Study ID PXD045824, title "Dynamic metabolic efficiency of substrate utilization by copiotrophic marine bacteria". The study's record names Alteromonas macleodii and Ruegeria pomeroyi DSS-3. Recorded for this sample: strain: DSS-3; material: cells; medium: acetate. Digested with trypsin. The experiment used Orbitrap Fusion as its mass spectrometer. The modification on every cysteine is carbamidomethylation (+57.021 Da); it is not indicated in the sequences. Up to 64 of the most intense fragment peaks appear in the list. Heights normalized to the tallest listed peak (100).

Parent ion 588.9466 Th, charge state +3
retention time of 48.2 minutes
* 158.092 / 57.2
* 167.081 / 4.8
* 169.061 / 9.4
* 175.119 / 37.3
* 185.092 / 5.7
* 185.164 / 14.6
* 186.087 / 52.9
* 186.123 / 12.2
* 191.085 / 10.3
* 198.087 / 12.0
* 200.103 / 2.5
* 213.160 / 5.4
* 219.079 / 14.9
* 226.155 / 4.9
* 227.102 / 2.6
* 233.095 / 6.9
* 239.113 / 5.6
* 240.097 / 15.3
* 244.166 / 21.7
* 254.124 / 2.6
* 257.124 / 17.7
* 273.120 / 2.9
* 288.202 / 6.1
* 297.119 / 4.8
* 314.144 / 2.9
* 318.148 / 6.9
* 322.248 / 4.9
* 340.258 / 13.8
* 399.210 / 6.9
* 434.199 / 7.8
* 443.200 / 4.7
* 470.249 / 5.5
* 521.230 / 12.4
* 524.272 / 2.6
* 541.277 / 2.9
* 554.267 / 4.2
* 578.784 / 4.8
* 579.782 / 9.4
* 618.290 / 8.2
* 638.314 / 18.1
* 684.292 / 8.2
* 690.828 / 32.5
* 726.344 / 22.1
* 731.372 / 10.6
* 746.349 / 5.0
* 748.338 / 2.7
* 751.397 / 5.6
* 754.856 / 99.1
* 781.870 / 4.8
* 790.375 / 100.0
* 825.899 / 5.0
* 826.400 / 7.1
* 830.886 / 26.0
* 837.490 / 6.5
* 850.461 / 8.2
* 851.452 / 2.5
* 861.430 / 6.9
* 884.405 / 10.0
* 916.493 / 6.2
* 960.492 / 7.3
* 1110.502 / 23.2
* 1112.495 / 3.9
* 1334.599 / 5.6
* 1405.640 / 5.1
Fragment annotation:
- y1, 175.119
- y4, 434.199
- y5, 521.230
- y6, 684.292
- y8, 884.405
- y10, 1110.502
- y13^2+, 690.828
- y14^2+, 726.344
- y15^2+, 754.856
- y16^2+, 790.375
- y17^2+, 825.899
- b2, 186.087
- b3, 257.124
- b4, 314.144
- b12^2+, 541.277
- y2-NH3, 273.120
- y15-NH3^2+, 746.349
- y16-NH3^2+, 781.870
- b2-NH3, 169.061
- b3-H2O, 239.113
- b3-NH3, 240.097
- b4-NH3, 297.119
- a2, 158.092
- AAG internal, 200.103
- PE internal, 227.102
- y17^2+ iso1, 826.400
Suggested sequence: NAAGAGGRPESLYSGSDR
Estimated probability: 0.99
Competing matches: none
Modified residues: none
Bond coverage: 11 of 17
Protein's organism: Ruegeria pomeroyi
Neutral mass: 1763.818 Da